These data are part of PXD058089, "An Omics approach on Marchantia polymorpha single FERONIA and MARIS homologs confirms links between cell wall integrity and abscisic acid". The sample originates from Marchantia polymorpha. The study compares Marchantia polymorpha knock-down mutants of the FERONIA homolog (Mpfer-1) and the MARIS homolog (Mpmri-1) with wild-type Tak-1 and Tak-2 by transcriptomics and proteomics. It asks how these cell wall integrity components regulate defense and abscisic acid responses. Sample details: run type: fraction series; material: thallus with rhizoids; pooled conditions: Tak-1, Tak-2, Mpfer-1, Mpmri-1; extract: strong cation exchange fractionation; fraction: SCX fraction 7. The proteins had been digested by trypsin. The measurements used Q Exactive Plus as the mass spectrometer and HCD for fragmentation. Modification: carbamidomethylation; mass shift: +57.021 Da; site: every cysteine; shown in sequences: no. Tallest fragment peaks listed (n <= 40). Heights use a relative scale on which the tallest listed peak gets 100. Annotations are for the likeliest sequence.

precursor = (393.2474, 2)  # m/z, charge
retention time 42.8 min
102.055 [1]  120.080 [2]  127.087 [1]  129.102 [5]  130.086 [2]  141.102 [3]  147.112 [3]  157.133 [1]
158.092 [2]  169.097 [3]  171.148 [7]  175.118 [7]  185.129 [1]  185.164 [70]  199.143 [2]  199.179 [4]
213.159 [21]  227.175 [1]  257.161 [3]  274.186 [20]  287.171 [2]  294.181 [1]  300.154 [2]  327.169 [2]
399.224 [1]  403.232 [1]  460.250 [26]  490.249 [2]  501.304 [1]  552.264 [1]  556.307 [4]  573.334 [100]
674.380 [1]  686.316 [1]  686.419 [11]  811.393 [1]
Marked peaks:
m/z 175.118: y1 +R
m/z 274.186: y2 +V
m/z 403.232: y3 +E
m/z 460.250: y4 +G
m/z 573.334: y5 +L
m/z 287.171: y5++
m/z 686.419: y6 +I
m/z 213.159: b2 +VI
m/z 158.092: y1-NH3
m/z 257.161: y2-NH3
m/z 556.307: y5-NH3
m/z 185.164: a2
m/z 199.179: int(IL-CO)
m/z 227.175: int(IL)
m/z 300.154: int(LGE)
m/z 399.224: int(LGEV)
m/z 102.055: imm. E
Candidates, best first:
  VILGEVR	very high, 99%
PTMs: none | Precursor mass error: -0.6 ppm | Intensity explained: 87% | Bond coverage: 6 of 6 | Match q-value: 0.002 | Source protein: phosphoenolpyruvate carboxylase (AXG93_2442s1010, A0A176VE82) | Protein positions: 637-643 | Protein's organism: Marchantia polymorpha | Observed mass: 784.480 Da